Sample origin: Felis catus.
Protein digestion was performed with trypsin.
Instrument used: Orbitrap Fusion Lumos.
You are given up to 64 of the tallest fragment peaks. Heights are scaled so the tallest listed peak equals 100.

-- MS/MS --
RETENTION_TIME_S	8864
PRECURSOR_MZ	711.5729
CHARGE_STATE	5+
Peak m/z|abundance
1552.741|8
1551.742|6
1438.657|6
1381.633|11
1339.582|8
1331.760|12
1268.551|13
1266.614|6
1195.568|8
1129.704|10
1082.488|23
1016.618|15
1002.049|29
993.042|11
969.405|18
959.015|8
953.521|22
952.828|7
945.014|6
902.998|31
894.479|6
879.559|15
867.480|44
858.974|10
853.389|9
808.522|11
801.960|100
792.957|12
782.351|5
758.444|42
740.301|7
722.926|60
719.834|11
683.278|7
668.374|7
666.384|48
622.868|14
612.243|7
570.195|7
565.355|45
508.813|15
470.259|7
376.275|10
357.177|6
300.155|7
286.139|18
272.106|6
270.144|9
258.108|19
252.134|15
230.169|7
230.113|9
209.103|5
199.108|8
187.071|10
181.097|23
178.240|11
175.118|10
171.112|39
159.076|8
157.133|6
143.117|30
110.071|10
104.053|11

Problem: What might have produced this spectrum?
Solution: VADALTQAVAHMDDLPTAMSALSDLHAYK(tmt)LR [near certain]

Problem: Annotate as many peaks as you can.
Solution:
* 104.053 = immonium M
* 110.071 = immonium H
* 143.117 = a2
* 159.076 = internal-SA
* 171.112 = b2
* 175.118 = y1
* 181.097 = internal-PT-H2O
* 187.071 = internal-AD
* 199.108 = internal-PT
* 209.103 = internal-AH
* 230.113 = internal-TQ
* 230.169 = whole tag
* 252.134 = internal-PTA-H2O
* 258.108 = internal-ADA
* 270.144 = internal-PTA
* 286.139 = b3
* 300.155 = internal-DAL
* 357.177 = b4
* 470.259 = b5
* 508.813 = y6++
* 565.355 = y7++
* 622.868 = y8++
* 666.384 = y9++
* 668.374 = y16+++
* 719.834 = b14++
* 722.926 = y10++
* 758.444 = y11++
* 792.957 = y12-H2O++
* 801.960 = y12++
* 808.522 = y4
* 858.974 = y13-NH3++
* 867.480 = y13++
* 879.559 = y5
* 894.479 = y14-NH3++
* 902.998 = y14++
* 945.014 = y15-NH3++
* 953.521 = y15++
* 993.042 = y16-H2O++
* 1002.049 = y16++
* 1016.618 = y6
* 1129.704 = y7
* 1331.760 = y9
* 1438.657 = b14
* 1551.742 = b15
* 1552.741 = b15 iso1

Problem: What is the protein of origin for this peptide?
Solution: Hemoglobin subunit alpha (HBA, P07405), residues 62 to 92; it is shared, with other genes numbering 2.